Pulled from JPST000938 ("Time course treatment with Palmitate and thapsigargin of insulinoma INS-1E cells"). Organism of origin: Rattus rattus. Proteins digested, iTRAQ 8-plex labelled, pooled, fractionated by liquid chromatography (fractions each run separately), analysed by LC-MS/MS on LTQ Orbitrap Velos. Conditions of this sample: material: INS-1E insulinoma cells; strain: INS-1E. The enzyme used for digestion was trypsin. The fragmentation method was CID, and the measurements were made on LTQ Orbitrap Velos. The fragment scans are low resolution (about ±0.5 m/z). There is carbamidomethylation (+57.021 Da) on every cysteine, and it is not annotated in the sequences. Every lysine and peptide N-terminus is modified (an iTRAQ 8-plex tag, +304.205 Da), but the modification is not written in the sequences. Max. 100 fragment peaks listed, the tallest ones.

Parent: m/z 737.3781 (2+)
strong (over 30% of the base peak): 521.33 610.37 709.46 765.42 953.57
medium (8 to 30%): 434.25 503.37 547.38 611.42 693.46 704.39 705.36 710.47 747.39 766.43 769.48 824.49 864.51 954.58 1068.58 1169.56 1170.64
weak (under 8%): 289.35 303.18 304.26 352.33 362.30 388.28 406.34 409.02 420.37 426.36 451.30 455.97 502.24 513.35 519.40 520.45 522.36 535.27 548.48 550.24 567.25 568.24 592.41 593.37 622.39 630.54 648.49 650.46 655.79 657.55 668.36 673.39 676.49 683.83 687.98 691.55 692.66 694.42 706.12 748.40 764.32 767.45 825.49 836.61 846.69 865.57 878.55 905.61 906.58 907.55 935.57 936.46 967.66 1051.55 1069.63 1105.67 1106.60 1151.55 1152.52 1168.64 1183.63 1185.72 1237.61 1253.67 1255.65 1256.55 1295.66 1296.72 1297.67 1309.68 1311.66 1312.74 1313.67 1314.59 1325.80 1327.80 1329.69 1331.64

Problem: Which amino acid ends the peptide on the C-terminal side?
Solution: Arginine (R)

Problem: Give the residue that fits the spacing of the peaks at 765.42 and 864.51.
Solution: The difference is 99.09, which corresponds to valine (V), residue mass 99.07.

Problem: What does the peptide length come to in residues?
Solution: Number of residues: 11.

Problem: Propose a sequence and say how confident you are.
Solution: TDEDVPSGPPR
Reliability: secure

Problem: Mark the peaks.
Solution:
ion	m/z
y4	426.36
y5	513.35
y6	610.37
y7	709.46
y8	824.49
y9	953.57
y10	1068.58
b1	406.34
b2	521.33
b3	650.46
b4	765.42
b5	864.51
b8	1105.67
y3-NH3	352.33
y6-H2O	592.41
y6-NH3	593.37
y7-H2O	691.55
y9-H2O	935.57
y10-NH3	1051.55
b2-H2O	503.37
b4-H2O	747.39
a3	622.39
b2 13C	522.36
y6 13C	611.42
y7 13C	710.47
b4 13C	766.43
y8 13C	825.49
b5 13C	865.57
y9 13C	954.58
y10 13C	1069.63

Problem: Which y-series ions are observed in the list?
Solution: y4, y5, y6, y7, y8, y9 and y10.

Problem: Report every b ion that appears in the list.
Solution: b1, b2, b3, b4, b5 and b8.